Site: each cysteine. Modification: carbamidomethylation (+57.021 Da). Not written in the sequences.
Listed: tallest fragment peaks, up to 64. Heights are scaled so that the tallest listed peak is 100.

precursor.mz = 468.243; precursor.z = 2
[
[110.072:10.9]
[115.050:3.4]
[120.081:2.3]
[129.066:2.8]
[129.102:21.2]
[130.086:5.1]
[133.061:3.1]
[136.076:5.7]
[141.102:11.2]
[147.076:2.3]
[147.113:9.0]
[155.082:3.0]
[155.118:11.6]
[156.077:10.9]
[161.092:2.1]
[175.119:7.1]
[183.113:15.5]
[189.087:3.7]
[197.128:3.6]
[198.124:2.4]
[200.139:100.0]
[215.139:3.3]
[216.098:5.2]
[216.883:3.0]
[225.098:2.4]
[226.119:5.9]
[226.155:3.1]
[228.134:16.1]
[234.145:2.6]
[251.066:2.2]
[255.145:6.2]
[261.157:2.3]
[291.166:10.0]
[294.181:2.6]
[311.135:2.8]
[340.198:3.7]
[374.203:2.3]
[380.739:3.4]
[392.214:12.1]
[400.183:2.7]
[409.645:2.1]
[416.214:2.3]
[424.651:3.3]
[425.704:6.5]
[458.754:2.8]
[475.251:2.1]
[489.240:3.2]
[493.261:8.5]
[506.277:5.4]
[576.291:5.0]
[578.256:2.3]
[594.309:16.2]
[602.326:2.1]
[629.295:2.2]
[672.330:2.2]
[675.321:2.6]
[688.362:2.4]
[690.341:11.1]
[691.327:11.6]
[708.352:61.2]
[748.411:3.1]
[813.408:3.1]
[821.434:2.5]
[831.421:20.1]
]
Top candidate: NINTTTGSK
Confidence: near certain, 99%
Modified residues: none
Elemental formula: C37H66N12O16
Backbone bonds with an ion: 8 of 8
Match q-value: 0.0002
Protein match: Polyadenylate-binding protein (A0A0F7ST56)
Precursor neutral mass: 934.471 Da
Residues whose order the peaks leave open: none
Marked peaks: y1-H2O at 129.102; y1-NH3 at 130.086; y1 at 147.113; a2 at 200.139; internal NT at 216.098; b2 at 228.134; y2 at 234.145; y3 at 291.166; y4-H2O at 374.203; y4 at 392.214; y5-H2O at 475.251; y5 at 493.261; y6 at 594.309; y7-H2O at 690.341; y7-NH3 at 691.327; y7 at 708.352; y8 at 821.434

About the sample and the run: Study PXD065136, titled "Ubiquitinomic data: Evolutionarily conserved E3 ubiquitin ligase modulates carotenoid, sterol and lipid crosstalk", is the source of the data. Species of origin: Phaffia rhodozyma. Sample conditions: strain: CBS 6938; material: cells; time: 12 h culture; extract: K-ε-GG ubiquitin remnant peptide enrichment. Proteolysis was carried out with trypsin. Note that the data were acquired on Q Exactive HF-X with HCD fragmentation.